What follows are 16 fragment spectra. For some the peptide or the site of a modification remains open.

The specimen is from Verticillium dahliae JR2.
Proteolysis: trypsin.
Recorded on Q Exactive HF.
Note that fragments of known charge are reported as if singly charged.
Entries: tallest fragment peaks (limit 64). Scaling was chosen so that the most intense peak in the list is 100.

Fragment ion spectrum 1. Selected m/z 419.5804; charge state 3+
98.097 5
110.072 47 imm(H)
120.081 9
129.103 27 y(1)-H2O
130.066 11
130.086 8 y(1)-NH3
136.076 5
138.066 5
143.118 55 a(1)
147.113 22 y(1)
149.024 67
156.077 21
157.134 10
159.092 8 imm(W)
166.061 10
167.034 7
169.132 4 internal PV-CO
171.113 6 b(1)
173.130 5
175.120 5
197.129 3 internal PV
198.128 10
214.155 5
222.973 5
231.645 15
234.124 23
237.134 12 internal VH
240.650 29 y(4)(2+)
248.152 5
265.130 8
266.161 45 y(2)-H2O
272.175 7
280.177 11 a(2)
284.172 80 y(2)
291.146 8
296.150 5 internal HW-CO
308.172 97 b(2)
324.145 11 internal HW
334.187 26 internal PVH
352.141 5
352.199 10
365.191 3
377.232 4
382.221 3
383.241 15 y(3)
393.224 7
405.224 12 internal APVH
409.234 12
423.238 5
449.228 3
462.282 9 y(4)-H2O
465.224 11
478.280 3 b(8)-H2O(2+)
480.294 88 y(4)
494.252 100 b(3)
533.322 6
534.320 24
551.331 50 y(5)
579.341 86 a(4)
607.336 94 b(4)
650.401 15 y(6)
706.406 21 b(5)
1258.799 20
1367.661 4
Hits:
- [Carbamidomethyl]-IHWIVAPVHK, probable, 85%
Protein match: Ribosomal protein L15 (BJF96_g914, A0AA45AQV7)

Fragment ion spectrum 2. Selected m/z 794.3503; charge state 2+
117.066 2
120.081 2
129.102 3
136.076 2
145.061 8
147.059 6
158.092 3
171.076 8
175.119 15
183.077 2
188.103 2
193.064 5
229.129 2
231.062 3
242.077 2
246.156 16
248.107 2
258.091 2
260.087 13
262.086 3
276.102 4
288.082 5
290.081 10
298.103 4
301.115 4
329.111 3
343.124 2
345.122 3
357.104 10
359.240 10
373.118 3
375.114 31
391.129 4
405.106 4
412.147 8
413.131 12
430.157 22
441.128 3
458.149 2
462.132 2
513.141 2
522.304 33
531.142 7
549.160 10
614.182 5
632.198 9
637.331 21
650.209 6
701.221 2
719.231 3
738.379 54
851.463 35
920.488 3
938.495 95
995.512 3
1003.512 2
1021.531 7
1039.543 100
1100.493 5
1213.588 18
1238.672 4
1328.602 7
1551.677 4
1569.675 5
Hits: unidentified

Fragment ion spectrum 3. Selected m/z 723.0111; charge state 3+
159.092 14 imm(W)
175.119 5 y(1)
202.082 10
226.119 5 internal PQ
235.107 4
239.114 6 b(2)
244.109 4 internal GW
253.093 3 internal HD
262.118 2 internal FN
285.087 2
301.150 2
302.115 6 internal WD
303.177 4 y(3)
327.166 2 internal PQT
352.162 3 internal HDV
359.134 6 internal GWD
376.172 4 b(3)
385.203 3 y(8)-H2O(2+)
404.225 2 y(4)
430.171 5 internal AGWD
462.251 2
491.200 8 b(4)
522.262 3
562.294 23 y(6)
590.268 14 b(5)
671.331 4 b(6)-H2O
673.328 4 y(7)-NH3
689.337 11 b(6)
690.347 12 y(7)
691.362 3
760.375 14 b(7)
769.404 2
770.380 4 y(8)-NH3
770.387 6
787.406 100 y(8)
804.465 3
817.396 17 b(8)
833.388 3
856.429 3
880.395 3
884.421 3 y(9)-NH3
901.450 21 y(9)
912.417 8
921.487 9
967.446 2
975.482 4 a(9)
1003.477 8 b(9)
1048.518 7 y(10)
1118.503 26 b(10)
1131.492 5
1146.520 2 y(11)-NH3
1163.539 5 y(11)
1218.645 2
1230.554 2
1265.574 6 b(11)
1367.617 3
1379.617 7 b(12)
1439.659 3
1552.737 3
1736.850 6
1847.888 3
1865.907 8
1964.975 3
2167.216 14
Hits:
- THHDVVAGWDFNPQTGTGAR as its M+1 isotope, confident, 99%
Protein match: Orotidine 5'-phosphate decarboxylase (BJF96_g406, A0A2J8CIQ9)

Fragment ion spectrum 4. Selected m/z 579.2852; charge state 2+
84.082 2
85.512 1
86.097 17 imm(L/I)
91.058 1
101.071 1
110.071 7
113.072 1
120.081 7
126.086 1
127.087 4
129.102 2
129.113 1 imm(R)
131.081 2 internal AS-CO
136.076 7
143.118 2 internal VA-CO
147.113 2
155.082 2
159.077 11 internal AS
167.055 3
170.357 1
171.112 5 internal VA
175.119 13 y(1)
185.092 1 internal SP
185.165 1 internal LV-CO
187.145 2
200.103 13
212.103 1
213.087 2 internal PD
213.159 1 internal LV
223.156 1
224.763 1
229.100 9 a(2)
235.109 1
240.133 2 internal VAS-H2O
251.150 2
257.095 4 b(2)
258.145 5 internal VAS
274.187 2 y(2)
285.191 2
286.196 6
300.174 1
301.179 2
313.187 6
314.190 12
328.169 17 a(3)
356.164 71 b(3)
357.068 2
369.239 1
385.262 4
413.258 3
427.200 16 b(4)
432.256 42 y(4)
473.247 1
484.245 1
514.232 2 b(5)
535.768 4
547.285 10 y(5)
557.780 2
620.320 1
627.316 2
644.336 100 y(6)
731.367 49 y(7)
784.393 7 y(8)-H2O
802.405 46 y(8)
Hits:
- C[Pyro-carbamidomethyl]LVASPDGTVR, likely, 75%

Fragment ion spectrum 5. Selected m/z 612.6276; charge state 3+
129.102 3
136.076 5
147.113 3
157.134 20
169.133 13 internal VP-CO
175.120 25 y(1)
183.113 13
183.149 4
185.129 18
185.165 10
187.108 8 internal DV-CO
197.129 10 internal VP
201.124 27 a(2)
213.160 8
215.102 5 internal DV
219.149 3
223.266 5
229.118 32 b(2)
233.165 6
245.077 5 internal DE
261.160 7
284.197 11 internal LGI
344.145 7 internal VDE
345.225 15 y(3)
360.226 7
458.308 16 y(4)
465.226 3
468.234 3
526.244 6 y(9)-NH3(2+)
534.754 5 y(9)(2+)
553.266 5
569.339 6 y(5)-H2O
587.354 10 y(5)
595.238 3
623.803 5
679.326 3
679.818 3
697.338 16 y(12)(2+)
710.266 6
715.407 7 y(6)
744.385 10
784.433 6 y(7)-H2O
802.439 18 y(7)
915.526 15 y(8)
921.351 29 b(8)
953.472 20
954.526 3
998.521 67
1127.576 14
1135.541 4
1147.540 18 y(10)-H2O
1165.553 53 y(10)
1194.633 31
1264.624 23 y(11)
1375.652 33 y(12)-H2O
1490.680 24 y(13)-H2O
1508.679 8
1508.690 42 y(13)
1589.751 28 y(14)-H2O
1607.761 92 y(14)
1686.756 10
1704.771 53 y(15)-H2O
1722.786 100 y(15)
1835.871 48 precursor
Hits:
- IDVDEVPDLSQELGIR, carrying a calcium ion in place of two protons (+37.947 Da) at an undetermined site, probable, 90%
Protein match: Thioredoxin domain-containing protein (BJF96_g6890, A0A2J8CVA9)

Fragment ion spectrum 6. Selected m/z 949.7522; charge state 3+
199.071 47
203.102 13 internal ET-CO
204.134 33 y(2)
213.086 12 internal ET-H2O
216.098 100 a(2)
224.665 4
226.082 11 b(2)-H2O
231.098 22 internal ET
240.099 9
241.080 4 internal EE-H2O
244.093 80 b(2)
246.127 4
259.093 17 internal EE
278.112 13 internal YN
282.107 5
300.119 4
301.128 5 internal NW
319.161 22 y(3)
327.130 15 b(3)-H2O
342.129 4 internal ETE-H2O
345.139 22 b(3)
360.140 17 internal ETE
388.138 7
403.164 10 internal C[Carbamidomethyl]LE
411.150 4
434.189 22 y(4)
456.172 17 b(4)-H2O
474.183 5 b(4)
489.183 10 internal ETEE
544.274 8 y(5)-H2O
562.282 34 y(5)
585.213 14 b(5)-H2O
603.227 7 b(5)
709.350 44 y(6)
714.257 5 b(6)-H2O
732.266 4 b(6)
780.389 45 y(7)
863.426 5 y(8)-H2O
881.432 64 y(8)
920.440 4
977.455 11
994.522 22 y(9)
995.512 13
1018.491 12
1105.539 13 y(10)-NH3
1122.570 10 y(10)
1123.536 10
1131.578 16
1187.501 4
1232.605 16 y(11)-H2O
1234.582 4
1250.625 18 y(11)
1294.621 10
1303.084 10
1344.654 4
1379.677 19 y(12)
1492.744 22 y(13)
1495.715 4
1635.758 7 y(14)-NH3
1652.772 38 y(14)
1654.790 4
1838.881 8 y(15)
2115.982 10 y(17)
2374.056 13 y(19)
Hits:
- [Carbamidomethyl]-GETEEEYNWC[Carbamidomethyl]LEQQLTAFKDDGK, likely, 65%
- GE[Carbamidomethyl]TEEEYNWC[Carbamidomethyl]LEQQLTAFKDDGK, unlikely, 10%

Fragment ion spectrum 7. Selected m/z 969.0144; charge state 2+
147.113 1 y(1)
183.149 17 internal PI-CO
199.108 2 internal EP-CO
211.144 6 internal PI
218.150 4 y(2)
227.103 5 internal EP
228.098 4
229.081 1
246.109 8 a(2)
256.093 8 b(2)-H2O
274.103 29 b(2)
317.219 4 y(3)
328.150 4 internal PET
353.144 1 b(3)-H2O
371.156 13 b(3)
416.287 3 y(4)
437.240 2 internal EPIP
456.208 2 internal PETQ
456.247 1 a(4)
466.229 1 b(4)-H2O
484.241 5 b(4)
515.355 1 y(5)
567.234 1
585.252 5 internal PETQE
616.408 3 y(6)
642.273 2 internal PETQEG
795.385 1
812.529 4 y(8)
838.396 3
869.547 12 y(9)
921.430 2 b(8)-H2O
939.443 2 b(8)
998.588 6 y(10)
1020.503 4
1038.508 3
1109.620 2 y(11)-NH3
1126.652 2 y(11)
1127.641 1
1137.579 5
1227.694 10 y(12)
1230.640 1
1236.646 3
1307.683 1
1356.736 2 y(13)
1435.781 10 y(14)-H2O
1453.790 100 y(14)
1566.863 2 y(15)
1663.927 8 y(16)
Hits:
- [Carbamidomethyl]-SEPIPETQEGPVTVVVAK, likely, 70%
- SE[Carbamidomethyl]PIPETQEGPVTVVVAK, unlikely, 5%

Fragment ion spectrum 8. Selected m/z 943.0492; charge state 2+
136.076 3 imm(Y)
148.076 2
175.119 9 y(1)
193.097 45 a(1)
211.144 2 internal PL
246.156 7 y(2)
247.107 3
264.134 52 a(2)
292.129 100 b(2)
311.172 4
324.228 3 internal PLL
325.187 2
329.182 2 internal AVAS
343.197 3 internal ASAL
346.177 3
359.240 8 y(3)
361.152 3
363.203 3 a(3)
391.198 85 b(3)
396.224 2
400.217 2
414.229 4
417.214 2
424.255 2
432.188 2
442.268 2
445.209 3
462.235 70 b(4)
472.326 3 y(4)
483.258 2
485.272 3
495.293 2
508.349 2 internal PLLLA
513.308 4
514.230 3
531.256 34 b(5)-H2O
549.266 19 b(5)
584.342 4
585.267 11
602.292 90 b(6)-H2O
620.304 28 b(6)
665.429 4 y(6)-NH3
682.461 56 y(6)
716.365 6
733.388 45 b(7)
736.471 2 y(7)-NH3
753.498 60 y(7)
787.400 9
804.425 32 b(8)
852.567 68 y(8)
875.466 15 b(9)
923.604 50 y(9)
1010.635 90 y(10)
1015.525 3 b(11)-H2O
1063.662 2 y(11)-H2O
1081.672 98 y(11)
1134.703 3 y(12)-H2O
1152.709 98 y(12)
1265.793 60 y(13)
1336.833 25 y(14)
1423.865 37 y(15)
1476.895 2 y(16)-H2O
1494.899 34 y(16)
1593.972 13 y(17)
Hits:
- [Carbamidomethyl]-YAVASALAASAVAPLLLAR, likely, 65%

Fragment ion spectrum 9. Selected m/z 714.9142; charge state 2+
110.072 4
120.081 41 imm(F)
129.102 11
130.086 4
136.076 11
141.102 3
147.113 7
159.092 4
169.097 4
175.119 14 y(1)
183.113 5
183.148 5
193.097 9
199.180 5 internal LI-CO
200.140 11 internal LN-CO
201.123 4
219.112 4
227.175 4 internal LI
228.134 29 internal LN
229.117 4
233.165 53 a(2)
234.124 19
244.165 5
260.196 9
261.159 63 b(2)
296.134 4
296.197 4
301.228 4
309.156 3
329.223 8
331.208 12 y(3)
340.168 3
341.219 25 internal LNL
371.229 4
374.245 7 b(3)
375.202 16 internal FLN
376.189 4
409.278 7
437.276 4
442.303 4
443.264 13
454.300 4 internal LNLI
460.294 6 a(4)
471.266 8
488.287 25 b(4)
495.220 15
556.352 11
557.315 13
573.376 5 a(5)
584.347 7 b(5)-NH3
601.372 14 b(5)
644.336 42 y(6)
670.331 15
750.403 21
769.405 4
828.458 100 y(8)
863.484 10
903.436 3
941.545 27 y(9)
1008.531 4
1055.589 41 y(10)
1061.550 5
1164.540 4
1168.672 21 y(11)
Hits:
- LFLNLIASPEGVR, confident, 99%

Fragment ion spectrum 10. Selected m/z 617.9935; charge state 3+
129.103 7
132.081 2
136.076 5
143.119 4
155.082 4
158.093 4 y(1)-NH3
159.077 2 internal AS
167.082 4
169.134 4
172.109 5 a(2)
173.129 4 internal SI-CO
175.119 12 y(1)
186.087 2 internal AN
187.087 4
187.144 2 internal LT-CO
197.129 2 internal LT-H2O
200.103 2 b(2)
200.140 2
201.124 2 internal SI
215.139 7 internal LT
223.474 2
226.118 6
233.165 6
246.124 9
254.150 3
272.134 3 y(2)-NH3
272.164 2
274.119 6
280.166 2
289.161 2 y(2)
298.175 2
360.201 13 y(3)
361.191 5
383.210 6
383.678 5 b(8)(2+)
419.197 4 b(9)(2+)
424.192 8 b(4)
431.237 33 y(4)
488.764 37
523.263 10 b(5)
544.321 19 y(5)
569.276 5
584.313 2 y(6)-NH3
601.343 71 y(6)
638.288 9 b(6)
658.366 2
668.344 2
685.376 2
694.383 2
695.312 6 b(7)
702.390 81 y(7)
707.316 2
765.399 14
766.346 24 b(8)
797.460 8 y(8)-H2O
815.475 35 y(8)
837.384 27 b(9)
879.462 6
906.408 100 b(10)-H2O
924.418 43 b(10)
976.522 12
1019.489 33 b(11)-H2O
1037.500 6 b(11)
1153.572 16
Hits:
- [Carbamidomethyl]-AASHVDGAASILTGIAANR, likely, 65%

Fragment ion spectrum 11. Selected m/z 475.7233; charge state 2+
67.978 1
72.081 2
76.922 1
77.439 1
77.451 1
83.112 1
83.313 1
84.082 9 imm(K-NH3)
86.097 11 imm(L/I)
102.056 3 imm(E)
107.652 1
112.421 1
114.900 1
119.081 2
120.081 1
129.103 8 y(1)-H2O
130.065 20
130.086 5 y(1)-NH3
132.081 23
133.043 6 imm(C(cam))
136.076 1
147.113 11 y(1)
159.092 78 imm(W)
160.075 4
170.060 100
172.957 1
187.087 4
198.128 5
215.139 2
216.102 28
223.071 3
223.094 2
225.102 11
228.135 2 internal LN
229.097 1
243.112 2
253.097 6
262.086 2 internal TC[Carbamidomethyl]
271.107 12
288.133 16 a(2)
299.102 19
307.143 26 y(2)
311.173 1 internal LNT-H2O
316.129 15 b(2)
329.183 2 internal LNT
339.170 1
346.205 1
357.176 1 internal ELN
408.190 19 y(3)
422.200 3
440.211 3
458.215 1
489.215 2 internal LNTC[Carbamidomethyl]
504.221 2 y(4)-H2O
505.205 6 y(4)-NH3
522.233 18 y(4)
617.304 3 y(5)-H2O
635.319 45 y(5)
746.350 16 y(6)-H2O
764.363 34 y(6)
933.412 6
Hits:
- WELNTC[Carbamidomethyl]K, confident, 99%
Protein match: Uncharacterized protein (BJF96_g993, A0A2J8FT54)

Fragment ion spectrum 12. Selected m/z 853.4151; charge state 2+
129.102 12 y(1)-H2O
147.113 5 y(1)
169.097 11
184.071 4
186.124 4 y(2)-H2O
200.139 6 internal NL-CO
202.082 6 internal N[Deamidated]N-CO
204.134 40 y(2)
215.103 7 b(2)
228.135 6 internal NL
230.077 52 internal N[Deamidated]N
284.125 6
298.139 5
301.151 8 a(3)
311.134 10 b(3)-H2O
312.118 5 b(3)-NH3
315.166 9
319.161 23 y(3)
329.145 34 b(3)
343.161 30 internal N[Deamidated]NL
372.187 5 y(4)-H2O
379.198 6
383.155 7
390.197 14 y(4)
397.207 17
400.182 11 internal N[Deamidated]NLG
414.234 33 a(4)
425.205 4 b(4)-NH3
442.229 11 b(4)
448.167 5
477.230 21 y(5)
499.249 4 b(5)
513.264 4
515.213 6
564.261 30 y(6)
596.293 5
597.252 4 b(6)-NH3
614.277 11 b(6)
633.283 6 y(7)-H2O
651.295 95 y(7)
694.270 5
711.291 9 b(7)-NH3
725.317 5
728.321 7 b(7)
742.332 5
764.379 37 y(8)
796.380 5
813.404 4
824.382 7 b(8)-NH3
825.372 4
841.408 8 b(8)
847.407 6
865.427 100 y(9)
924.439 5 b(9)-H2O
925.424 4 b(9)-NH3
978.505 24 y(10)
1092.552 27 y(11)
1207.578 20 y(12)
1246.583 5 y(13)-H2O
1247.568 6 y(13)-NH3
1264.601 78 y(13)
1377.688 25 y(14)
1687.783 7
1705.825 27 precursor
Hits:
- VN[Deamidated]NLGDNITISSSADGK, confident, 98%
Protein match: 60S ribosomal protein L22 (BJF96_g2677, A0A2J8CB22)

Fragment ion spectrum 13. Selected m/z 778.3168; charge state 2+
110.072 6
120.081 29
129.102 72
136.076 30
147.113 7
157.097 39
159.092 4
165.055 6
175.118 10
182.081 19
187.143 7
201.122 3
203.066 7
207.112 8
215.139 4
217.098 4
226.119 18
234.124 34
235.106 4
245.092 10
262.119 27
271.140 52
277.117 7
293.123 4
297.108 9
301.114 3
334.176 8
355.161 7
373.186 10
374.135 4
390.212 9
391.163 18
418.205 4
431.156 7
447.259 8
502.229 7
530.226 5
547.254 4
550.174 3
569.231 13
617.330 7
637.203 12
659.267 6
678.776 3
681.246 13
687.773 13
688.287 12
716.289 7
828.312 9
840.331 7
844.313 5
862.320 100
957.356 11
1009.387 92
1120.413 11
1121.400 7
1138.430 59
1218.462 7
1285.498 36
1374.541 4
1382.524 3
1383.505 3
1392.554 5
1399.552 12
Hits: no reliable match

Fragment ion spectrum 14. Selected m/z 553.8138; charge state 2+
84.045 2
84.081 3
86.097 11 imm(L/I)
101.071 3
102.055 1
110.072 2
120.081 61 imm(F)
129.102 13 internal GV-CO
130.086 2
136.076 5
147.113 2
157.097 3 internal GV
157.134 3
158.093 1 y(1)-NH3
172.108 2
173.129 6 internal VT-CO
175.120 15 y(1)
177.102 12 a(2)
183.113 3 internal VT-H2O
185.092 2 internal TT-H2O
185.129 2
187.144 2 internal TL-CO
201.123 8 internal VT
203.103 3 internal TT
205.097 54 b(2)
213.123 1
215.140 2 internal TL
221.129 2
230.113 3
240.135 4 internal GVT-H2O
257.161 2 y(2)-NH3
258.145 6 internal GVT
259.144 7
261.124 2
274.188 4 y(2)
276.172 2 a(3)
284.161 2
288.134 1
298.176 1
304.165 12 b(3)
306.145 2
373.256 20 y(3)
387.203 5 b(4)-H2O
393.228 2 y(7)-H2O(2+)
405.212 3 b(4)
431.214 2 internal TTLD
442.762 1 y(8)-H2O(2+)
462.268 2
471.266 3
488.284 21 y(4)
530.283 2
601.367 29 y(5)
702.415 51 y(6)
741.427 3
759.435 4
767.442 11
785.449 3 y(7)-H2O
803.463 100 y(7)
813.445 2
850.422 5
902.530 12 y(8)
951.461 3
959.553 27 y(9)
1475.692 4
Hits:
- FGVTTLDVVR, confident, 99%
Protein match: Malate dehydrogenase (BJF96_g5591, A0A2J8CJ05)

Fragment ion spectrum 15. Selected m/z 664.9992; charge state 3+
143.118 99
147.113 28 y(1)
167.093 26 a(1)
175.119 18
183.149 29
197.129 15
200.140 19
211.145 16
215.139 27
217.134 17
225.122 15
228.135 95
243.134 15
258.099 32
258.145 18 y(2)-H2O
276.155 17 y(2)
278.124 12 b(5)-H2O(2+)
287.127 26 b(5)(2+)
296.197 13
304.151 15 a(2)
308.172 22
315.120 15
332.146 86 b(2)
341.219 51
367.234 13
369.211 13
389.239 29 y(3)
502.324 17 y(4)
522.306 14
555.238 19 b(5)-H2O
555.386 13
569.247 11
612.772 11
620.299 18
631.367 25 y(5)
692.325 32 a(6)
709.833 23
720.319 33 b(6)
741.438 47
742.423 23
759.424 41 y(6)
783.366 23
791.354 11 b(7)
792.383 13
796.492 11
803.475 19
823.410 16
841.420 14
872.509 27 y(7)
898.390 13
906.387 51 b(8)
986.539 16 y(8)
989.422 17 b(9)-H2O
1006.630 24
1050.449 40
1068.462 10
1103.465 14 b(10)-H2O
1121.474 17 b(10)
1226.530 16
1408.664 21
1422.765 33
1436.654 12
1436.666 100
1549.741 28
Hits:
- [Carbamidomethyl]-HHPGSFADTNLQEILEK, unlikely, 30%
- HH[Carbamidomethyl]PGSFADTNLQEILEK, unlikely, 25%
- H[Carbamidomethyl]HPGSFADTNLQEILEK, unlikely, 15%

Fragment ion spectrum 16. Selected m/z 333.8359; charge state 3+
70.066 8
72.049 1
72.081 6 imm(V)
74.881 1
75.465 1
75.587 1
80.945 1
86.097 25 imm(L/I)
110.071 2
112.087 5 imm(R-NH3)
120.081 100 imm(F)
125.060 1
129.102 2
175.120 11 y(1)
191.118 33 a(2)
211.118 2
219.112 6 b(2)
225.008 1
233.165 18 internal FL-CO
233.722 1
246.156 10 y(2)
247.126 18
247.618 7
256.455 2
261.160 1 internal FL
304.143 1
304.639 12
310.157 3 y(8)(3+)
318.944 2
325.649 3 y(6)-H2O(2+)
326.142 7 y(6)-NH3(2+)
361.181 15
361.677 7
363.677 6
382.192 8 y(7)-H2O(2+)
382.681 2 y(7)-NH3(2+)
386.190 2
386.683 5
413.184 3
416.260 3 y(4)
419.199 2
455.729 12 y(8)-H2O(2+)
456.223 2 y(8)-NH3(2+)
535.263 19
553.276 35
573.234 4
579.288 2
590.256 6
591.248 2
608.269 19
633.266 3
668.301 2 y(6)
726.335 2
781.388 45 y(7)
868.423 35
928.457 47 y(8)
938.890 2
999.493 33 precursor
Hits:
- AFLDVGLAR with a calcium ion in place of two protons (+37.947 Da) (unlocalised), probable, 90%